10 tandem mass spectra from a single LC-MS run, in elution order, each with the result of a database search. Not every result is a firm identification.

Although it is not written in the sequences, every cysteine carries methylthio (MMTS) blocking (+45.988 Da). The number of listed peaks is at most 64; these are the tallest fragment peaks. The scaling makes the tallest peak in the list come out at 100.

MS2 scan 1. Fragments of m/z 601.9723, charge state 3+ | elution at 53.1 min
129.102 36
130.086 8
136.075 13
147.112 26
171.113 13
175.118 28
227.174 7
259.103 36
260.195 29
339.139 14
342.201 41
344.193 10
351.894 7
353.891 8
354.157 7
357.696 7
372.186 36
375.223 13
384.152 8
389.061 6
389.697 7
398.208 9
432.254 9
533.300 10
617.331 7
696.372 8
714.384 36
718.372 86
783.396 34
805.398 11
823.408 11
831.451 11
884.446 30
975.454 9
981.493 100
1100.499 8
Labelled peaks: 136.075 Imm-Y, 175.118 y(1), 344.193 int SKQ, 354.157 b(6)-NH3^2, 432.254 y(4), 533.300 y(5), 696.372 y(6), 783.396 y(7), 805.398 b(7)-H2O, 823.408 b(7), 884.446 y(8), 981.493 y(9)
ID: HSKQENVPTSYTSGLR
Assignment confidence: 90%
Lower-ranked matches: none close
Theoretical neutral mass: 1802.8911 Da; Backbone bonds with an ion: 7 of 15; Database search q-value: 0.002; Species: Saccharomyces cerevisiae; Precursor neutral mass: 1802.895 Da

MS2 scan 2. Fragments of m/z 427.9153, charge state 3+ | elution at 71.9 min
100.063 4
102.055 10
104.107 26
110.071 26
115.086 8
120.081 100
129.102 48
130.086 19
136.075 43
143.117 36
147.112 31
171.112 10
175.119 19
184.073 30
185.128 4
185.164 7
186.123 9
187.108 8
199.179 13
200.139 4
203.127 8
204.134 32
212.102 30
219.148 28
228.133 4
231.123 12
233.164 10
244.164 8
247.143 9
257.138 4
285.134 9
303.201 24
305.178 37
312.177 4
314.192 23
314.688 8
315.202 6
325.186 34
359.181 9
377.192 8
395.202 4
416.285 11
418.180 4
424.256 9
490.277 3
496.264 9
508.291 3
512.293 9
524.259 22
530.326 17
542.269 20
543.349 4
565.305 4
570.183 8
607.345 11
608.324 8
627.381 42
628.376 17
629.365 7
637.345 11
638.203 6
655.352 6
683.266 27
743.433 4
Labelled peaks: 102.055 a(1), 110.071 Imm-H, 120.081 Imm-F, 129.102 y(1)-H2O, 130.086 y(1)-NH3, 147.112 y(1), 186.123 y(2)-H2O, 187.108 y(2)-NH3, 200.139 int NI-CO, 204.134 y(2), 212.102 int PN, 228.133 int NI, 257.138 int HF-CO, 285.134 int HF, 303.201 y(3), 314.192 y(6)^2, 325.186 int IPN, 377.192 b(3)-H2O, 395.202 b(3), 416.285 y(4), 424.256 int PNIV, 524.259 b(4)-H2O, 530.326 y(5), 542.269 b(4), 627.381 y(6), 637.345 b(5)-H2O, 655.352 b(5)
ID: EKHFIPNIVGK
Assignment confidence: 99%
Lower-ranked matches: none close
Theoretical neutral mass: 1280.7241 Da; Backbone bonds with an ion: 8 of 10; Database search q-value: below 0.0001; Species: Saccharomyces cerevisiae; Precursor neutral mass: 1280.724 Da

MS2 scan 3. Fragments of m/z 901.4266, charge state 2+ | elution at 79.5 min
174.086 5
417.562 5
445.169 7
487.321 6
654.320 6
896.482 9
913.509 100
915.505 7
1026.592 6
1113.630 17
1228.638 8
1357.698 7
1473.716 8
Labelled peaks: 174.086 a(2), 445.169 b(4), 487.321 y(4), 654.320 int PNNTNL, 896.482 y(8)-NH3, 913.509 y(8), 1026.592 y(9), 1113.630 y(10), 1228.638 y(11), 1357.698 y(12)
ID: NSQDEDSLPNNTNLIK
Assignment confidence: 90%
Lower-ranked matches: none close
Theoretical neutral mass: 1800.8490 Da; Backbone bonds with an ion: 6 of 15; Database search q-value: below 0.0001; Species: Saccharomyces cerevisiae; Precursor neutral mass: 1800.839 Da

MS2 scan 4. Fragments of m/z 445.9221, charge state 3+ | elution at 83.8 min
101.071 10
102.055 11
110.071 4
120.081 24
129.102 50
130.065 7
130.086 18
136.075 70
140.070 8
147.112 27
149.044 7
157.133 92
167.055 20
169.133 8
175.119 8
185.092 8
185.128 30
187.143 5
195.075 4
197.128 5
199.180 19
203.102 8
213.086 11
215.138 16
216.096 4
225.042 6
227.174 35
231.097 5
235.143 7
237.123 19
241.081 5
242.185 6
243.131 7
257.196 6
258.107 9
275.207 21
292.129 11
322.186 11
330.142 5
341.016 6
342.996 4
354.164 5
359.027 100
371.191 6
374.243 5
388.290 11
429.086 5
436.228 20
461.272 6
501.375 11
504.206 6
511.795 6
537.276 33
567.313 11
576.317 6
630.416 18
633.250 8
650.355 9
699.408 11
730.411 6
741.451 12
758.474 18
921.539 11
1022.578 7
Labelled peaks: 101.071 Imm-Q, 102.055 Imm-E, 129.102 y(1)-H2O, 130.086 y(1)-NH3, 136.075 Imm-Y, 147.112 y(1), 157.133 a(2), 185.128 b(2), 257.196 y(2)-H2O, 275.207 y(2), 371.191 int QEL, 388.290 y(3), 461.272 y(7)^2, 501.375 y(4), 511.795 y(8)^2, 567.313 y(9)-H2O^2, 576.317 y(9)^2, 630.416 y(5), 741.451 y(6)-NH3, 758.474 y(6), 921.539 y(7), 1022.578 y(8)
ID: ALETYQELIKK
Assignment confidence: 99%
Lower-ranked matches: none close
Theoretical neutral mass: 1334.7446 Da; Backbone bonds with an ion: 9 of 10; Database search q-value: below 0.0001; Species: Saccharomyces cerevisiae; Precursor neutral mass: 1334.744 Da

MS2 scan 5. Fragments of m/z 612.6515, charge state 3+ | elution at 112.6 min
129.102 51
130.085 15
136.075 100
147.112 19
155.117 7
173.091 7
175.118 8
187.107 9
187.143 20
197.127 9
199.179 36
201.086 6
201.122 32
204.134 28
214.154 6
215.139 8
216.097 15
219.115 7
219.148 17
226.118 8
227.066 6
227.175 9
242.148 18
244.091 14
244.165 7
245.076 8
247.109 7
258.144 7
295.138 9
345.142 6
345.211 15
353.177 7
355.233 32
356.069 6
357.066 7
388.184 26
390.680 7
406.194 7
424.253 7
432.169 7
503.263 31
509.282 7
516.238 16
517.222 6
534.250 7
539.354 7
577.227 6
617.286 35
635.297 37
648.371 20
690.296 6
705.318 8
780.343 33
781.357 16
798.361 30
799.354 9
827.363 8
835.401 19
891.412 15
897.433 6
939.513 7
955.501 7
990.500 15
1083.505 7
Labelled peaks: no ion series assigned
ID: unknown
Precursor neutral mass: 1834.933 Da

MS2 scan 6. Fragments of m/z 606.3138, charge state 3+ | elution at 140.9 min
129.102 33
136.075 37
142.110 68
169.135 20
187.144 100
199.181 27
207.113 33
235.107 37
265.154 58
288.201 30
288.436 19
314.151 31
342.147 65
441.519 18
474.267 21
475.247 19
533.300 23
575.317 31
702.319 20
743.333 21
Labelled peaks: no ion series assigned
ID: none found
Precursor neutral mass: 1815.920 Da

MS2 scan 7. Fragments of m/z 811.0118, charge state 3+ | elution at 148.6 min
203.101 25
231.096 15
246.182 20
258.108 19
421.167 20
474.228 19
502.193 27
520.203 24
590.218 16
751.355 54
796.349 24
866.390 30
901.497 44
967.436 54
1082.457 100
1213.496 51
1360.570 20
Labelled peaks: 203.101 a(2), 231.096 b(2), 246.182 y(2), 258.108 int EQ, 421.167 int YEQ, 520.203 b(5)-H2O, 751.355 y(6), 796.349 b(7)-H2O, 866.390 y(7), 967.436 y(8), 1082.457 y(9), 1213.496 y(10), 1360.570 y(11)
ID: TEGSYIYEQFMDTDNFEDVK
Assignment confidence: 90%
Lower-ranked matches: none close
Theoretical neutral mass: 2430.0209 Da; Backbone bonds with an ion: 8 of 19; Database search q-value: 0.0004; Species: Saccharomyces cerevisiae; Precursor neutral mass: 2430.014 Da

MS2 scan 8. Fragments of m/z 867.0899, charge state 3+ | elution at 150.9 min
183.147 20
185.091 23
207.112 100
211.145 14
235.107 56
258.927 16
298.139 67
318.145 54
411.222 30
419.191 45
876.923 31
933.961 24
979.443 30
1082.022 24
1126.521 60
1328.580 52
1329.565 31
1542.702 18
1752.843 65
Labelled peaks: 183.147 int LP-CO, 185.091 int PS, 207.112 a(2), 211.145 int LP, 235.107 b(2), 298.139 int PAE, 318.145 b(3)-H2O, 411.222 int PAEL, 419.191 b(4)-H2O, 876.923 y(15)^2, 979.443 y(8), 1082.022 b(20)^2, 1126.521 y(9), 1328.580 y(11), 1542.702 y(13), 1752.843 y(15)
ID: SFTTPAELPITISDFPSKDDFDR
Assignment confidence: 90%
Lower-ranked matches: none close
Theoretical neutral mass: 2598.2490 Da; Backbone bonds with an ion: 7 of 22; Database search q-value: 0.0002; Species: Saccharomyces cerevisiae; Precursor neutral mass: 2598.248 Da

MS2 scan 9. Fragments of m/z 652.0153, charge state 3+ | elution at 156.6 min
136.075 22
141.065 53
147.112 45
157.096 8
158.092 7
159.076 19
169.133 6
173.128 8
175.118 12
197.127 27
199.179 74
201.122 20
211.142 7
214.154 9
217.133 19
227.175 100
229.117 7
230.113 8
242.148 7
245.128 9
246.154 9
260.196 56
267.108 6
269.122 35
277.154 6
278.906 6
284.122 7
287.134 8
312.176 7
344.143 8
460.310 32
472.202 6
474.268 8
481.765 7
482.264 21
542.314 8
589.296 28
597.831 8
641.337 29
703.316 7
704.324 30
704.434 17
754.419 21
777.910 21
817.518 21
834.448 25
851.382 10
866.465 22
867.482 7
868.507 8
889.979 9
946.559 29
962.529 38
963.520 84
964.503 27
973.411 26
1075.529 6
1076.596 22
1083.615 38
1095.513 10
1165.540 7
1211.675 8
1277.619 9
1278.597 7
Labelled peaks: 141.065 b(2)-H2O, 147.112 y(1), 159.076 b(2), 260.196 y(2), 269.122 b(3)-H2O, 287.134 b(3), 344.143 int LDD, 460.310 y(4), 472.202 int QLDD, 542.314 y(9)^2, 597.831 y(10)-NH3^2, 704.434 y(6), 777.910 y(13)^2, 817.518 y(7), 834.448 y(14)^2, 946.559 y(8), 1083.615 y(9), 1211.675 y(10)
ID: GTQLDDLQHELMISIIK
Assignment confidence: 99%
Lower-ranked matches: none close
Theoretical neutral mass: 1953.0241 Da; Backbone bonds with an ion: 11 of 16; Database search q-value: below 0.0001; Species: Saccharomyces cerevisiae; Precursor neutral mass: 1953.024 Da

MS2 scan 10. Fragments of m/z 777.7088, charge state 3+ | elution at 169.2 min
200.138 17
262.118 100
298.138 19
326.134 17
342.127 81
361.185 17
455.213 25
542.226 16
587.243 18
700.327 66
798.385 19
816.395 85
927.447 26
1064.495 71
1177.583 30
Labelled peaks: 262.118 int FN, 298.138 a(3), 326.134 b(3), 342.127 int PDE, 361.185 int VFN, 455.213 y(8)-H2O^2, 587.243 b(5), 700.327 b(6), 816.395 y(14)^2, 1064.495 y(9), 1177.583 y(10)
ID: [-17.0265]-QDVFNIPDEILHEFSTSQTK
Assignment confidence: 90%
Lower-ranked matches: none close
Theoretical neutral mass: 2330.1067 Da; Backbone bonds with an ion: 5 of 19; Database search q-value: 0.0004; Species: Saccharomyces cerevisiae; Precursor neutral mass: 2330.105 Da

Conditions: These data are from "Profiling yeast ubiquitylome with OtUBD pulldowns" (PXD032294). Derived from Saccharomyces cerevisiae. Conditions of this sample: material: whole cell lysate, affinity pulldown eluate; medium: YPD; time: mid-exponential phase. Enzyme: trypsin. The mass spectrometer used for acquisition was Q Exactive.